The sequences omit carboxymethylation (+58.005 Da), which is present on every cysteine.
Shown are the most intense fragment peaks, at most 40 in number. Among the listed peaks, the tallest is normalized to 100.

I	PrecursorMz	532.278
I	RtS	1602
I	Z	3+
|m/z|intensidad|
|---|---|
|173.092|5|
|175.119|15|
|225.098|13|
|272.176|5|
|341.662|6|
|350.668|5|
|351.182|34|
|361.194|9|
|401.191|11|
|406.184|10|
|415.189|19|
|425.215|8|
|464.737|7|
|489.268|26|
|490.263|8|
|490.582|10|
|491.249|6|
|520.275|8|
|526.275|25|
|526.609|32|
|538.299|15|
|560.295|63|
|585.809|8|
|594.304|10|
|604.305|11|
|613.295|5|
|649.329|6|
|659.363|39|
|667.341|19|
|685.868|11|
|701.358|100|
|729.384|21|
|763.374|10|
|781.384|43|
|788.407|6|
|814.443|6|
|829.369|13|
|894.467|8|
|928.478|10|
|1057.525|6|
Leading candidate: HSTVLENLPDKADR
Estimated probability: 99%
PTMs: none
Chemical formula: C67H111N21O24
Monoisotopic mass: 1593.8111 Da
Explained intensity: 59%
Measured neutral mass: 1593.812 Da
Stretches of unproven order: T3-V4, D10-D13
Fragment ions: 701.358 (y6), 781.384 (b7), 351.182 (y6^2+), 526.609 (parent-H2O^3+ isotope), 526.275 (parent-H2O^3+), 729.384 (y13^2+), 667.341 (b6), 175.119 (y1), 538.299 (b5), 225.098 (b2), 685.868 (y12^2+), 604.305 (y5), 763.374 (b7-H2O), 928.478 (y8), 585.809 (y10^2+), 894.467 (b8), 425.215 (b4), 1057.525 (y9), 814.443 (y7), 649.329 (b6-H2O)

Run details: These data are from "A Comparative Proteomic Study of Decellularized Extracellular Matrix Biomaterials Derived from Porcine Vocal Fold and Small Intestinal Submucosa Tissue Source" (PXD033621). The sample was taken from Sus scrofa. The sample: material: vocal fold; treatment: native (not decellularized). Proteins were cut into peptides with trypsin. Acquired on Orbitrap Fusion.